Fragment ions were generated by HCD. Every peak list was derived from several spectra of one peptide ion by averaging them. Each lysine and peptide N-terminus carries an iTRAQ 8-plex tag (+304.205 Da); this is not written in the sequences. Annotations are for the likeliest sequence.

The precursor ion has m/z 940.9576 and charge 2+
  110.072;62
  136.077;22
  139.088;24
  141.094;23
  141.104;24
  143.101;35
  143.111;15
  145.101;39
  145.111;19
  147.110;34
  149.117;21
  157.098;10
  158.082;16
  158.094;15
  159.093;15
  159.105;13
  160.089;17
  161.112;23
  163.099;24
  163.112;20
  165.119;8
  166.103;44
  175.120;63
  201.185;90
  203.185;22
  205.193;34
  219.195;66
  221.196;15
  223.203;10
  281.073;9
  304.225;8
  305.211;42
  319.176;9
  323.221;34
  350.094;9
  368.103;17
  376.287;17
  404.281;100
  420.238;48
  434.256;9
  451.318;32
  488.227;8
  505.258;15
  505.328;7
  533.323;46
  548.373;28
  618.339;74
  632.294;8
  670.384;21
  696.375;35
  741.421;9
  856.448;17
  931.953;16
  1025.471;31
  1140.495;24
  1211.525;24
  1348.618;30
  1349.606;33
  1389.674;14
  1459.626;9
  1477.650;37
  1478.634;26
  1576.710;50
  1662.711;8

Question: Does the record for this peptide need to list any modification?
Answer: Nope.

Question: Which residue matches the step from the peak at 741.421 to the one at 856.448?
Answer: The gap equals 115.027 and corresponds to aspartate (D), which has a residue mass of 115.027.

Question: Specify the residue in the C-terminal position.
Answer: Arginine [R].

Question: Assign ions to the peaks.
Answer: 175.120: y1, 319.176: y3, 505.258: y4, 618.339: y5, 1025.471: y8, 1140.495: y9, 1211.525: y10, 1348.618: y11, 1477.650: y12, 404.281: b1, 533.323: b2, 670.384: b3, 741.421: b4, 856.448: b5, 632.294: b8^2, 158.094: y1-17, 488.227: y4-17, 1459.626: y12-18, 376.287: a1, 505.328: a2, 931.953: prec-18^2, 110.072: imm(H), 136.077: imm(Y), 159.093: imm(W), 305.211: whole tag, 1349.606: y11 13C, 1478.634: y12 13C

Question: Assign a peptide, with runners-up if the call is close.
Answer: VEHADEYDLWGSR (0.99)

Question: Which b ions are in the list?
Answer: b1, b2, b3, b4, b5 and b8.

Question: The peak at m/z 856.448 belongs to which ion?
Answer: mz=856.448; ion=b5; description=the first 5 residues (VEHAD), charge 1+

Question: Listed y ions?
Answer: y1, y3, y4, y5, y8, y9, y10, y11 and y12.